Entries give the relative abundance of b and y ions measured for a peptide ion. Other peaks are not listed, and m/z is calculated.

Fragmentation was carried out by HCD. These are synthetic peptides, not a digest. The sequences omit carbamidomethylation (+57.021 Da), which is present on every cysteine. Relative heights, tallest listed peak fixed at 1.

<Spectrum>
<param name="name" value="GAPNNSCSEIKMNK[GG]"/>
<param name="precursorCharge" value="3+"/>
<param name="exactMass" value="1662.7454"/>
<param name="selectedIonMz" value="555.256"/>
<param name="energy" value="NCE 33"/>
<moz>129.066 226.119 261.156 340.162 375.199 506.239 562.265 605.781 634.334 662.803 719.824 747.418 768.351 876.461 963.493 1123.523 1210.555 1324.598</moz>
<rel>0.560 0.090 0.990 0.050 0.380 0.370 0.060 0.360 0.870 0.450 0.080 0.470 1.000 0.220 0.360 0.170 0.240 0.090</rel>
<ion>"b2" "b3" "y1" "b4" "y2" "y3" "y8^2" "y9^2" "y4" "y10^2" "y11^2" "y5" "y12^2" "y6" "y7" "y8" "y9" "y10"</ion>
</Spectrum>

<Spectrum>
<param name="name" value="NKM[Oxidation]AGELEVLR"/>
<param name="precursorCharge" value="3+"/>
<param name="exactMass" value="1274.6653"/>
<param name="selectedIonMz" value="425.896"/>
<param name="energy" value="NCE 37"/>
<moz>175.119 195.594 231.112 259.623 288.203 387.271 390.181 461.218 516.314 518.239 629.398 647.282 758.441 815.462 886.499</moz>
<rel>0.740 0.030 0.020 0.020 0.390 0.800 0.090 0.060 1.000 0.070 0.300 0.100 0.040 0.020 0.030</rel>
<ion>"y1" "b3^2" "b4^2" "b5^2" "y2" "y3" "b3" "b4" "y4" "b5" "y5" "b6" "y6" "y7" "y8"</ion>
</Spectrum>

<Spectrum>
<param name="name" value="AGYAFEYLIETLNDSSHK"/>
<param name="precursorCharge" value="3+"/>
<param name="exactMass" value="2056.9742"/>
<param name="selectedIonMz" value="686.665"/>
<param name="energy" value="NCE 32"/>
<moz>129.066 147.113 284.172 292.129 363.166 371.204 458.236 515.744 572.286 573.263 628.828 639.277 687.306 710.359 774.881 800.390 802.341 848.415 883.933 901.437 993.976 1030.480 1143.564 1256.648 1419.711</moz>
<rel>0.140 0.090 0.110 0.840 0.200 0.080 0.220 0.090 0.120 0.160 0.110 0.040 0.530 0.150 0.080 0.280 0.070 0.270 0.150 0.610 0.040 1.000 0.740 0.300 0.080</rel>
<ion>"b2" "y1" "y2" "b3" "b4" "y3" "y4" "y9^2" "y10^2" "y5" "y11^2" "b6" "y6" "y12^2" "y13^2" "y7" "b7" "y14^2" "y15^2" "y8" "y17^2" "y9" "y10" "y11" "y12"</ion>
</Spectrum>

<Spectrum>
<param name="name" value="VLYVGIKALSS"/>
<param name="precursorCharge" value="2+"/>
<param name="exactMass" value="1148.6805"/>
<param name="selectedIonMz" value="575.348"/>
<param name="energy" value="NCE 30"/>
<moz>106.050 193.082 213.160 376.223 475.292 505.298 532.313 618.382 645.397 675.404 774.472 844.529 937.535 957.613 1050.619</moz>
<rel>0.090 0.240 1.000 0.530 0.070 0.270 0.040 0.120 0.030 0.970 0.530 0.130 0.730 0.080 0.060</rel>
<ion>"y1" "y2" "b2" "b3" "b4" "y5" "b5" "y6" "b6" "y7" "y8" "b8" "y9" "b9" "y10"</ion>
</Spectrum>

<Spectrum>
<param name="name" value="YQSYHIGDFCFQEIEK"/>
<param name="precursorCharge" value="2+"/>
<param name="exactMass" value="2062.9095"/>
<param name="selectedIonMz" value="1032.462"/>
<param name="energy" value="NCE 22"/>
<moz>147.113 276.155 292.129 389.239 518.282 646.341 679.283 761.853 792.367 838.346 843.385 849.389 886.901 894.888 953.440 959.409 964.416 1100.508 1111.484 1215.535 1271.515 1272.557 1385.641 1522.699 1675.685 1685.763 1772.795 1788.769</moz>
<rel>0.060 0.240 0.140 0.220 0.110 0.080 0.410 0.210 0.800 0.200 0.230 0.080 0.600 0.110 0.140 0.220 0.360 0.340 0.070 0.100 0.070 1.000 0.370 0.240 0.100 0.070 0.070 0.100</rel>
<ion>"y1" "y2" "b2" "y3" "y4" "y5" "b5" "y12^2" "b6" "b13^2" "y13^2" "b7" "y14^2" "b14^2" "y7" "b15^2" "b8" "y8" "b9" "y9" "b10" "y10" "y11" "y12" "b13" "y13" "y14" "b14"</ion>
</Spectrum>

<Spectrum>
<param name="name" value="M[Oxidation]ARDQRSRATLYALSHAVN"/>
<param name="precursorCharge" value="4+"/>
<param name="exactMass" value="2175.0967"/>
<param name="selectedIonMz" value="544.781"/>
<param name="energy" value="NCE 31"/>
<moz>133.061 232.129 303.166 440.225 490.208 512.928 527.257 544.790 550.623 562.973 579.634 580.309 625.320 640.341 648.999 682.022 711.378 768.889 825.431 868.947</moz>
<rel>0.250 0.180 0.020 0.020 1.000 0.040 0.020 0.830 0.110 0.630 0.660 0.300 0.260 0.020 0.150 0.020 0.010 0.020 0.020 0.030</rel>
<ion>"y1" "y2" "y3" "y4" "b4" "b13^3" "y5" "y10^2" "b14^3" "y15^3" "b15^3" "y11^2" "b16^3" "y6" "b17^3" "b18^3" "y7" "b13^2" "b14^2" "b15^2"</ion>
</Spectrum>

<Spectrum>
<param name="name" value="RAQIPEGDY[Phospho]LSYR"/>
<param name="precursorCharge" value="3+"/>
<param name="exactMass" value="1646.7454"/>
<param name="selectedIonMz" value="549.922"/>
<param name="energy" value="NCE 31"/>
<moz>175.119 178.606 228.146 283.674 338.182 356.204 425.214 448.681 469.288 477.192 538.298 590.240 695.383 752.405 781.328 867.432 896.355 953.376 1082.419 1110.462 1179.472</moz>
<rel>0.070 0.020 0.030 0.010 0.080 0.400 0.290 0.050 1.000 0.110 0.210 0.430 0.210 0.060 0.240 0.080 0.080 0.450 0.100 0.040 0.120</rel>
<ion>"y1" "b3^2" "b2" "b5^2" "y2" "b3" "y3" "y6^2" "b4" "y7^2" "y4" "y9^2" "b6" "b7" "y5" "b8" "y6" "y7" "y8" "b9" "y9"</ion>
</Spectrum>

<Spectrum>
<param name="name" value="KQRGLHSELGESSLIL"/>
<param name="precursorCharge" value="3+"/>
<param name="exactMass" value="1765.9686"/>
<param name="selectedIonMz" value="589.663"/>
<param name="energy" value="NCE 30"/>
<moz>132.102 245.186 468.754 525.296 553.807 618.328 661.844 705.360 720.426 761.902 818.444 819.944 936.501 1049.585</moz>
<rel>0.250 0.210 0.020 0.060 0.040 0.150 0.110 0.610 0.030 1.000 0.190 0.050 0.020 0.010</rel>
<ion>"y1" "y2" "b8^2" "b9^2" "b10^2" "b11^2" "b12^2" "b13^2" "b6" "b14^2" "b15^2" "y15^2" "b8" "b9"</ion>
</Spectrum>

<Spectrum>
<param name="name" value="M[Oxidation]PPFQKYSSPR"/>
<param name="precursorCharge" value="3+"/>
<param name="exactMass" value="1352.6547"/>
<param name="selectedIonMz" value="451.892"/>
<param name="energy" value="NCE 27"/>
<moz>175.119 245.095 272.172 305.153 359.204 369.201 373.189 433.230 446.236 454.720 489.217 506.764 555.291 603.817 609.299 617.275 737.394 745.370 865.453 1012.521</moz>
<rel>0.030 0.050 0.060 0.070 0.130 0.070 0.070 0.050 0.660 0.010 0.040 0.160 1.000 0.650 0.450 0.050 0.100 0.020 0.050 0.010</rel>
<ion>"y1" "b2" "y2" "y5^2" "y3" "y6^2" "b6^2" "y7^2" "y4" "b7^2" "b4" "y8^2" "y9^2" "y10^2" "y5" "b5" "y6" "b6" "y7" "y8"</ion>
</Spectrum>

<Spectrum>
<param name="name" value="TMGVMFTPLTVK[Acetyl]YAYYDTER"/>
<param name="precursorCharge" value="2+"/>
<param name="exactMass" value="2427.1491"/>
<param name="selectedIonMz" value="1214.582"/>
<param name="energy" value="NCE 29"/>
<moz>175.119 233.095 290.117 389.185 405.209 520.226 667.294 683.299 768.342 830.914 846.363 917.400 1080.463 1250.569 1450.685 1660.822 1761.869 1908.938</moz>
<rel>0.210 0.330 0.790 0.540 0.420 0.290 0.050 0.230 0.070 0.060 0.330 0.300 0.360 0.380 0.260 1.000 0.230 0.080</rel>
<ion>"y1" "b2" "b3" "b4" "y3" "b5" "b6" "y5" "b7" "y13^2" "y6" "y7" "y8" "y9" "y11" "y13" "y14" "y15"</ion>
</Spectrum>

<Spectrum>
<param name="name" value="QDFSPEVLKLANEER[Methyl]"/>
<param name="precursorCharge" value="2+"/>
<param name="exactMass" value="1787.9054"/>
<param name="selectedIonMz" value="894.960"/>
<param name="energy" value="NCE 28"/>
<moz>189.135 244.093 318.177 391.161 478.193 543.319 561.263 632.300 656.367 699.883 704.289 745.384 773.417 803.357 830.931 873.479 986.563 1085.631 1214.674 1311.727 1398.759 1545.827</moz>
<rel>0.290 0.240 0.280 0.300 0.220 0.040 0.130 0.420 0.940 0.360 0.040 0.540 0.720 0.070 0.150 0.600 0.680 0.250 0.060 1.000 0.250 0.110</rel>
<ion>"y1" "b2" "y2" "b3" "b4" "y9^2" "y4" "y5" "y11^2" "y12^2" "b6" "y6" "y13^2" "b7" "y14^2" "y7" "y8" "y9" "y10" "y11" "y12" "y13"</ion>
</Spectrum>

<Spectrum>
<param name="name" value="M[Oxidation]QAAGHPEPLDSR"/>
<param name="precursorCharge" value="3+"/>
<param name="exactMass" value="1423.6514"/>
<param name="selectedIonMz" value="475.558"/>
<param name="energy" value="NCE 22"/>
<moz>262.151 276.101 294.161 306.632 347.138 377.178 407.209 418.175 419.679 475.738 504.249 539.767 575.286 582.261 587.315 612.256 639.315 716.357 813.410 838.351</moz>
<rel>0.580 0.250 0.080 0.040 0.090 0.040 0.530 0.040 0.240 0.260 0.110 0.490 1.000 0.460 0.370 0.230 0.160 0.020 0.130 0.030</rel>
<ion>"y2" "b2" "y5^2" "b6^2" "b3" "y3" "y7^2" "b4" "b8^2" "y8^2" "y9^2" "y10^2" "y11^2" "b11^2" "y5" "b6" "y12^2" "y6" "y7" "b8"</ion>
</Spectrum>

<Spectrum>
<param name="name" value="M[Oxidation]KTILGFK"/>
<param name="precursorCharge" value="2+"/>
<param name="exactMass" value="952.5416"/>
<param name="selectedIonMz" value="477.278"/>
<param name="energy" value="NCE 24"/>
<moz>147.113 276.138 294.181 351.203 377.185 464.287 490.269 577.371 603.353 660.375 678.419 806.513 807.443</moz>
<rel>0.360 0.390 0.110 0.310 0.100 0.260 0.060 0.210 0.100 0.050 1.000 0.130 0.160</rel>
<ion>"y1" "b2" "y2" "y3" "b3" "y4" "b4" "y5" "b5" "b6" "y6" "y7" "b7"</ion>
</Spectrum>

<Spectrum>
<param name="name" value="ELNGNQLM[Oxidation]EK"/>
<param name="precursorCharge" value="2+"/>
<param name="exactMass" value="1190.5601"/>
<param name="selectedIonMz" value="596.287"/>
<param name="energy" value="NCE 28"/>
<moz>147.113 243.134 276.155 357.177 418.203 423.191 475.224 531.766 536.275 664.333 778.376 835.398 949.441</moz>
<rel>0.220 0.280 0.280 0.070 0.030 0.620 0.190 0.080 0.490 0.340 0.310 0.680 1.000</rel>
<ion>"y1" "b2" "y2" "b3" "y7^2" "y3" "y8^2" "y9^2" "y4" "y5" "y6" "y7" "y8"</ion>
</Spectrum>